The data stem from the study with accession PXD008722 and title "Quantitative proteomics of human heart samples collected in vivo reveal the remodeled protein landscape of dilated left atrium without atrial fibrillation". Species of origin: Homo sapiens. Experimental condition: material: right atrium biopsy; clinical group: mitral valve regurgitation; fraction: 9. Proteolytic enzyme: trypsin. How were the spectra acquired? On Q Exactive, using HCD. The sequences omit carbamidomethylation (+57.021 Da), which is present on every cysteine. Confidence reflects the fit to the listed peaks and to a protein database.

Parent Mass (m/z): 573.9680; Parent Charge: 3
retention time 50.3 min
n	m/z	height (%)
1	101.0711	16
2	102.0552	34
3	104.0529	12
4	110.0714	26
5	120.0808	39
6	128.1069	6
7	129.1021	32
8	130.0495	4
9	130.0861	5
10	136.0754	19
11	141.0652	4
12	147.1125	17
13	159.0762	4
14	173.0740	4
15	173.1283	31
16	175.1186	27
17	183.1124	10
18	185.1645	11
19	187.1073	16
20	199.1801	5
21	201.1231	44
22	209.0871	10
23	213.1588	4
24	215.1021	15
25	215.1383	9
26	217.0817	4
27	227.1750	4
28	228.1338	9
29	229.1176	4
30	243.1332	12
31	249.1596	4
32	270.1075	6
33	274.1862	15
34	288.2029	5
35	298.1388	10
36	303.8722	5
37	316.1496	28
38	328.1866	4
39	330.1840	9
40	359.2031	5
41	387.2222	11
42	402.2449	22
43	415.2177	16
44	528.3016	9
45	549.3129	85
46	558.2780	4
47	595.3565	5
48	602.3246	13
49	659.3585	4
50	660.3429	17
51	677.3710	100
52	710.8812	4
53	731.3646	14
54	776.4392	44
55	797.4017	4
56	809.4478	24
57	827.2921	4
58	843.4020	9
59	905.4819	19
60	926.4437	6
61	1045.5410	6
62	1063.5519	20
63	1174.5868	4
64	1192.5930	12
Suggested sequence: VTDVIEGTEVQFQVR
P(correct): 0.99
Modifications: none; Chemical formula: C75H122N20O26; Calculated mass: 1718.8839 Da; Share of listed intensity explained: 74%; Bond coverage: 12 of 14; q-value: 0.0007; Source protein: Titin (TTN, Q8WZ42); Protein positions: 15172-15186; Order not shown by the fragments: V1-T2, G7-T8
Explained peaks:
101.0711,immonium Q
102.0552,immonium E
120.0808,immonium F
141.0652,internal-GT-H2O
159.0762,internal-GT
173.1283,a2
175.1186,y1
183.1124,b2-H2O
185.1645,internal-VI-CO
187.1073,internal-DV-CO
201.1231,b2
213.1588,internal-VI
215.1021,internal-DV
215.1383,internal-IE-CO
217.0817,internal-TD
228.1338,internal-VQ
229.1176,internal-EV
243.1332,internal-IE
274.1862,y2
298.1388,b3-H2O
316.1496,b3
328.1866,internal-DVI
387.2222,a4
402.2449,y3
415.2177,b4
528.3016,b5
549.3129,y4
660.3429,y5-NH3
677.3710,y5
776.4392,y6
797.4017,b8-H2O
905.4819,y7
926.4437,b9-H2O
1045.5410,y9-H2O
1063.5519,y9
1174.5868,y10-H2O
1192.5930,y10